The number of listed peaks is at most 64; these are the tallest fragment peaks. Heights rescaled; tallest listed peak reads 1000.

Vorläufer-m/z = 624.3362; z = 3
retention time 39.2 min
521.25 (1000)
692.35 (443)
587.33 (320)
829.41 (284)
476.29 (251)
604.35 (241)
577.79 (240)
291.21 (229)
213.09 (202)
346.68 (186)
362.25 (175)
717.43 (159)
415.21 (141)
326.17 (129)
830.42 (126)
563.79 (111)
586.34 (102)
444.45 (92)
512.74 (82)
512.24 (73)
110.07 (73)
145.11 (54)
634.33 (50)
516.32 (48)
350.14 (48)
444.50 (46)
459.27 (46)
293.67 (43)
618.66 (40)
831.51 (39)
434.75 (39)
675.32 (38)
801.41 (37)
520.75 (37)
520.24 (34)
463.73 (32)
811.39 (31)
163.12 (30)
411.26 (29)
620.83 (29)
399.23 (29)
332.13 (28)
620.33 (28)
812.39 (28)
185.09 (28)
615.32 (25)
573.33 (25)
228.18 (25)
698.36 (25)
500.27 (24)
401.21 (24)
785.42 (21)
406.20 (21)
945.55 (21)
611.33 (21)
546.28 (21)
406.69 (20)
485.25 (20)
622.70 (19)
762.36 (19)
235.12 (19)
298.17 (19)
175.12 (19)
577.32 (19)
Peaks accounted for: 291.21 y_1 +K[iTRAQ4plex]; 362.25 y_2 +A; 476.29 y_3 +N; 604.35 y_4 +Q; 717.43 y_5 +I; 945.55 y_7 +DL; 577.32 b_3 +[iTRAQ4plex]-FRE; 692.35 b_4 +D; 346.68 b_4++; 829.41 b_5 +H; 415.21 b_5++; 463.73 b_6++ +P; 521.25 b_7++ +D; 577.79 b_8++ +L; 634.33 b_9++ +I; 698.36 b_10++ +Q; 459.27 y_3-NH3; 586.34 y_4-H2O; 587.33 y_4-NH3; 675.32 b_4-NH3; 811.39 b_5-H2O; 812.39 b_5-NH3; 406.20 b_5-H2O++; 406.69 b_5-NH3++; 512.24 b_7-H2O++; 512.74 b_7-NH3++; 801.41 a_5; 618.66 prec-NH3+++; 185.09 internal PD-CO; 213.09 internal PD; 235.12 internal HP; 326.17 internal PDL; 350.14 internal DHP; 110.07 imm H; 145.11 whole tag; 830.42 b_5 isotope
Proposed peptides:
  [iTRAQ4plex]-FREDHPDLIQNAK[iTRAQ4plex]	0.99
Formula: C77[13C]6H131N23[15N]2O24 | Theoretical neutral mass: 1869.9941 Da | Precursor mass error: -3.9 ppm | Share of listed intensity explained: 84% | Backbone bonds with an ion: 10 of 12 | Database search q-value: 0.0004 | From protein: Nucleolar transcription factor 1 (UBTF, P17480) | Species: Homo sapiens | Neutral mass: 1869.987 Da | Order taken from the database: F1-E3

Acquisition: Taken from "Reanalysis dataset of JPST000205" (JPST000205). Sampled organism(s): Homo sapiens. Sample details: strain: HCT116; material: cells; health: colorectal cancer; itraq mix: metastatic clone (116, 117) vs non-metastatic parent clone (114, 115). Digest: trypsin. Instrument = LTQ Orbitrap Velos.